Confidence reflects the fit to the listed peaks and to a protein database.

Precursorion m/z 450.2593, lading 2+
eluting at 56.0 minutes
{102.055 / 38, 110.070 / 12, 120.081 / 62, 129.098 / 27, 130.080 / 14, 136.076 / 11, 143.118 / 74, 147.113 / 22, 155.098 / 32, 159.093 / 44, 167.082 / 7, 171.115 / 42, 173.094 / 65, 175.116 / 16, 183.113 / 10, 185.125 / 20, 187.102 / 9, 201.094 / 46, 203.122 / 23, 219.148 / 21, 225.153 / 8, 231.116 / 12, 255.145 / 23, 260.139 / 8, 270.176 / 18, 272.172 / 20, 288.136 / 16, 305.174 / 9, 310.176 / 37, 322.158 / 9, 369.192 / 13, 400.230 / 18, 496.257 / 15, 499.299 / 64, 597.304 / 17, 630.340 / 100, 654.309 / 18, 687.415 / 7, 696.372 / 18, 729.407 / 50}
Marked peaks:
y5	630.340
a2	143.118
y4	499.299
y6	729.407
b2	171.115
y2-NH3	255.145
y2	272.172
y3	400.230
Proposed sequence: GLVMVQPR
Estimated probability: 99%
Chemical formula: C39H70N12O10S | Calculated mass: 898.5059 Da | Bond coverage: 5 of 7 | Organism: Gallus gallus

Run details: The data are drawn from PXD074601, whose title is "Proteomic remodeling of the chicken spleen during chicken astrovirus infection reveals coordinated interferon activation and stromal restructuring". The sample under study is from Gallus gallus. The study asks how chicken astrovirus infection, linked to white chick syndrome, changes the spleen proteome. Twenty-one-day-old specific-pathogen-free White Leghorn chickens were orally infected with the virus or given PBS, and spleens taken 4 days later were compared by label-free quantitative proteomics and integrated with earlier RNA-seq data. Spleen homogenized in SDS buffer, FASP digestion with trypsin/LysC after TCEP reduction and MMTS alkylation; nanoAcquity UPLC RP-18 160 min gradient, Q Exactive, data-dependent top-12 MS/MS, label-free quantification. The sample: strain: specific-pathogen-free White Leghorn; material: spleen; time: 4 days post-infection. Proteolysis was carried out with trypsin. Acquisition was done on Q Exactive.